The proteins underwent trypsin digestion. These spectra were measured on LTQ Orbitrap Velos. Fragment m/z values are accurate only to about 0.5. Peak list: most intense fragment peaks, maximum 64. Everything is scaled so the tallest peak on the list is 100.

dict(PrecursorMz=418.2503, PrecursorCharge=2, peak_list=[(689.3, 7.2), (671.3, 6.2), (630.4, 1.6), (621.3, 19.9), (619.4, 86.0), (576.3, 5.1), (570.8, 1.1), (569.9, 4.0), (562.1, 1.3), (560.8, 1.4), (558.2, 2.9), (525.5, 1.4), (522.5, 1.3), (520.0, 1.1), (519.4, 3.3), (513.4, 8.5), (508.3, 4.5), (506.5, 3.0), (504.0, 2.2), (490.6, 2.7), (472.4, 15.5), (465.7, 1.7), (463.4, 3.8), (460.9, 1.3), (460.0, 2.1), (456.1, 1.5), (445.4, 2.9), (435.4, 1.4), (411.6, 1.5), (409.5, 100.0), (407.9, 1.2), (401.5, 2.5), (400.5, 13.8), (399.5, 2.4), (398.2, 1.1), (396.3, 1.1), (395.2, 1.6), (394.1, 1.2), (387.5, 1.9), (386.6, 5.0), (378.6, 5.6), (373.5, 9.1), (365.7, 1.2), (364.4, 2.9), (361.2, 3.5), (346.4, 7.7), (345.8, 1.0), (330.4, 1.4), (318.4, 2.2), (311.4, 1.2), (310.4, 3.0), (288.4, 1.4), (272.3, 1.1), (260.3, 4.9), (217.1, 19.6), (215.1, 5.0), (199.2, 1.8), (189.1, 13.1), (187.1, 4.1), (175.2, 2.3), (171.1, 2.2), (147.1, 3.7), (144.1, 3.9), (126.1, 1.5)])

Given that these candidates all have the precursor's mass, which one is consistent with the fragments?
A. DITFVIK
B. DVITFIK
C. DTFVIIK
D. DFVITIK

It's C: DTFVIIK. b and y ion matches: 7 for A, 9 for B, 12 for C and 5 for D.

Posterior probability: 99%
Ion assignments: 409.5 -> parent-H2O++ | 619.4 -> y5 | 217.1 -> b2 | 472.4 -> y4 | 189.1 -> a2 | 373.5 -> y3 | 689.3 -> b6 | 671.3 -> b6-H2O | 576.3 -> b5 | 260.3 -> y2 | 463.4 -> b4 | 147.1 -> y1 | 558.2 -> b5-H2O